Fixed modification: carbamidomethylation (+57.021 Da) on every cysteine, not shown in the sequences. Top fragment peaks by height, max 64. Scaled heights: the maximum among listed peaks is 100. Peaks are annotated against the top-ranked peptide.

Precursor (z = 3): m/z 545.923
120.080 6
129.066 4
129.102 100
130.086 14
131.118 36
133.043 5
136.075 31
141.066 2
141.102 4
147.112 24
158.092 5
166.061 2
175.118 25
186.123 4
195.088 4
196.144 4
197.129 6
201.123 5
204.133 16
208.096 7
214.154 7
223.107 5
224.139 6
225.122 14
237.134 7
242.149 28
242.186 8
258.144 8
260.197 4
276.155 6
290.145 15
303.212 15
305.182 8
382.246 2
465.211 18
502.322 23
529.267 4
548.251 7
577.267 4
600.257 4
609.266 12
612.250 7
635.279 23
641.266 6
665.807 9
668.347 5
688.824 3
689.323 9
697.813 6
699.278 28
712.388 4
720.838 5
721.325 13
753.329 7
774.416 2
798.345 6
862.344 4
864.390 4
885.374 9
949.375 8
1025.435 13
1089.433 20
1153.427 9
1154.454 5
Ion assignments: y1-H2O (129.102), y1-NH3 (130.086), imm. C(cam) (133.043), imm. Y (136.075), y1 (147.112), y2-H2O (186.123), y2 (204.133), a2 (214.154), b2-H2O (224.139), b2-NH3 (225.122), b2 (242.149), y3 (305.182), y4 (465.211), y5-CH4SO (548.251), b10-H2O^2+ (577.267), y11-CH4SO^2+ (609.266), y5 (612.250), y6-CH4SO (635.279), y11^2+ (641.266), y12-CH4SO^2+ (665.807), y12^2+ (697.813), y6 (699.278), y13-NH3^2+ (753.329), b7 (774.416), y7-CH4SO (798.345), y7 (862.344), y8-CH4SO (885.374), y8 (949.375), y10-CH4SO (1089.433), y10 (1153.427)
Candidates, best first:
1. LQLKGM[+15.9949]SYSM[+15.9949]CTGK - 99%
Chemical formula: C67H114N18O23S3 | Observed mass: 1634.747 Da

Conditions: Species in the dataset: Aedes aegypti and Dengue virus. Protease for the digest: trypsin.